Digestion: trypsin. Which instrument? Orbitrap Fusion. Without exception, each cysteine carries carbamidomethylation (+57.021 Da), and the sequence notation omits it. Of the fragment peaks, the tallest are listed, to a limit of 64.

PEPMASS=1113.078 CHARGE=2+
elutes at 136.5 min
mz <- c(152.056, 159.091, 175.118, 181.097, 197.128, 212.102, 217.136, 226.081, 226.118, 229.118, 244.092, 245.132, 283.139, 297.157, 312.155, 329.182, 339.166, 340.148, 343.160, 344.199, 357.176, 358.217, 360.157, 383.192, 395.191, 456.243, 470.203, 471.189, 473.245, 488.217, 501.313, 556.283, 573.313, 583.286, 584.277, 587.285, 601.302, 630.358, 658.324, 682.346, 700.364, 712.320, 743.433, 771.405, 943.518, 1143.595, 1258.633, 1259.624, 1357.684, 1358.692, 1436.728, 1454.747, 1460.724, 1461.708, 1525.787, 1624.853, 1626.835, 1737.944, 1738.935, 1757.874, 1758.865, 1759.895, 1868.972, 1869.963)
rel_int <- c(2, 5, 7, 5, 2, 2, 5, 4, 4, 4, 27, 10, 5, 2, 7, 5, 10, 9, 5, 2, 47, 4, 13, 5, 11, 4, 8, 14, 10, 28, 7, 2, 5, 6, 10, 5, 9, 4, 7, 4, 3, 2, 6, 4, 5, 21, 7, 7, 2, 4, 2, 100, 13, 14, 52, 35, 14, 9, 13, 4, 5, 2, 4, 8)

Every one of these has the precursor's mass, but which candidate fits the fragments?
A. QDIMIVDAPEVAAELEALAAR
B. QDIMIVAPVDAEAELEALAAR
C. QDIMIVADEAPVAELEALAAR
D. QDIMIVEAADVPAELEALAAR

The answer is B. Matched b and y ions by option: 14 for A, 19 for B, 16 for C and 14 for D.

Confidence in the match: 99%
Fragment assignments: 175.118 y1, 197.128 PV internal, 217.136 IM-CO internal, 226.081 b2-H2O, 229.118 DI internal, 244.092 b2, 245.132 IM internal, 312.155 PVD internal, 329.182 a3, 339.166 b3-H2O, 340.148 b3-NH3, 344.199 MIV internal, 357.176 b3, 358.217 IMI internal, 360.157 DIM internal, 383.192 APVD internal, 470.203 b4-H2O, 471.189 b4-NH3, 473.245 DIMI internal, 488.217 b4, 501.313 y5, 583.286 b5-H2O, 584.277 b5-NH3, 601.302 b5, 630.358 y6, 700.364 b6, 743.433 y7, 771.405 b7, 943.518 y9, 1143.595 y11, 1258.633 y12, 1357.684 y13, 1358.692 y13 13C, 1436.728 y14-H2O, 1454.747 y14, 1525.787 y15, 1624.853 y16, 1737.944 y17, 1738.935 y17 13C, 1868.972 y18, 1869.963 y18 13C